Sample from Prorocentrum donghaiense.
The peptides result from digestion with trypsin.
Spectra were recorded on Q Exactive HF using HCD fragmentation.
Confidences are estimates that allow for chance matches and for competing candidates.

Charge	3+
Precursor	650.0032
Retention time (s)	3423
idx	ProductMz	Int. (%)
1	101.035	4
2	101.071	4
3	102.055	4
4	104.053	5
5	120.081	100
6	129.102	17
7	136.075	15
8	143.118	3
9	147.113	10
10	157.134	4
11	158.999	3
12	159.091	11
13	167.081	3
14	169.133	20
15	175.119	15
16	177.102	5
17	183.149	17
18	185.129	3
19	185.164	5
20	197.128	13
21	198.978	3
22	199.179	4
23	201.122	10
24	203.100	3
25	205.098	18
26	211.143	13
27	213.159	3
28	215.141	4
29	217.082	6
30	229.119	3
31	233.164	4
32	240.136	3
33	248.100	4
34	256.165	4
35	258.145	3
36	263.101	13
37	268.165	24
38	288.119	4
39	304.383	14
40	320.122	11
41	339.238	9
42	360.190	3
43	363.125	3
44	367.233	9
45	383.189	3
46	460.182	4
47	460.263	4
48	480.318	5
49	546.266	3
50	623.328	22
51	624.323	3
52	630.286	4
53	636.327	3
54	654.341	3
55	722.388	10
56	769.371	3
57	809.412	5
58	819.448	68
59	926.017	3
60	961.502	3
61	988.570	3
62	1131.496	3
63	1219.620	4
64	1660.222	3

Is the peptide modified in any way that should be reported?
Yes, this peptide carries carbamylation on the N-terminus.

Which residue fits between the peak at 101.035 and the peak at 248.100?
A gap of 147.065 fits phenylalanine (F), residue mass 147.068.

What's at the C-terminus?
It is arginine (R).

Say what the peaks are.
120.081 (imm(F)), 819.448 (y6), 268.165 (PLG internal), 623.328 (y4), 169.133 (PV-CO internal), 183.149 (PL-CO internal), 136.075 (imm(Y)), 175.119 (y1), 197.128 (PV internal), 211.143 (PL internal), 263.101 (FD internal), 159.091 (imm(W)), 722.388 (y5), 201.122 (VT internal), 367.233 (PLGV internal), 217.082 (TD internal), 460.263 (y3), 630.286 (b6), 248.100 (b2), 157.134 (AL-CO internal), 288.119 (TDA internal), 101.035 (b1), 460.182 (b4), 258.145 (GVT internal), 360.190 (PVY internal), 546.266 (PVYW internal), 363.125 (b3), 383.189 (DPLG internal), 240.136 (GVT-H2O internal), 185.129 (AL internal)

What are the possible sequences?
1. [+43.0058]-GFDPLGVTDALPVYWVR | 0.85
2. something unlisted | 0.15

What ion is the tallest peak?
What appears at m/z 120.081 is imm(F), namely the immonium ion of phenylalanine.